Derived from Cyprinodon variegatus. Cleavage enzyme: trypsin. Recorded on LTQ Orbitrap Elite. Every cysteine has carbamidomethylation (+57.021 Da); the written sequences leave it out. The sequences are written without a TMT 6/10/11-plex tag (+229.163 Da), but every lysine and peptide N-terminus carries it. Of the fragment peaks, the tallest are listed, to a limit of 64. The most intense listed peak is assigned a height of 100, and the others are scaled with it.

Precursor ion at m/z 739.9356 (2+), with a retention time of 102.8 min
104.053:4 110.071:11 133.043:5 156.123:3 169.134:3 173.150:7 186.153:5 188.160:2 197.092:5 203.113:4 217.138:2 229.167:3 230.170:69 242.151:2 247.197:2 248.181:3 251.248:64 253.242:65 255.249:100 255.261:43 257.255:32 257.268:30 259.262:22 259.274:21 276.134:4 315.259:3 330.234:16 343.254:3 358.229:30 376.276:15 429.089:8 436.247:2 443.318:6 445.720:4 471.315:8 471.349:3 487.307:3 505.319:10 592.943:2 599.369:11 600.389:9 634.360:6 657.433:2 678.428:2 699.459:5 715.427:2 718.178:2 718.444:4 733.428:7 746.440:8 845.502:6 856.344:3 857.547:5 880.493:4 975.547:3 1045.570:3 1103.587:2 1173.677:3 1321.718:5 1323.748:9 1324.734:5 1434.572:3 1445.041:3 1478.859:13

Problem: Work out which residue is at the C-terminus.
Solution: K = lysine.

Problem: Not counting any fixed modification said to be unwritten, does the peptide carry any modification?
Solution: None.

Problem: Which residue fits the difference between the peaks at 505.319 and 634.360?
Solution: A residue mass of 129.043, that of glutamate (E), matches the observed gap of 129.041.

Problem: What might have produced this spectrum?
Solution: QIQFVEEK (confidence 99%)

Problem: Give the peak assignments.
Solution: 230.170 -> whole tag; 330.234 -> a1; 358.229 -> b1; 376.276 -> y1; 443.318 -> a2; 471.315 -> b2; 487.307 -> y2-H2O; 505.319 -> y2; 599.369 -> b3; 634.360 -> y3; 715.427 -> y4-H2O; 718.444 -> a4; 733.428 -> y4; 746.440 -> b4; 845.502 -> b5; 880.493 -> y5; 1103.587 -> b7; 1478.859 -> precursor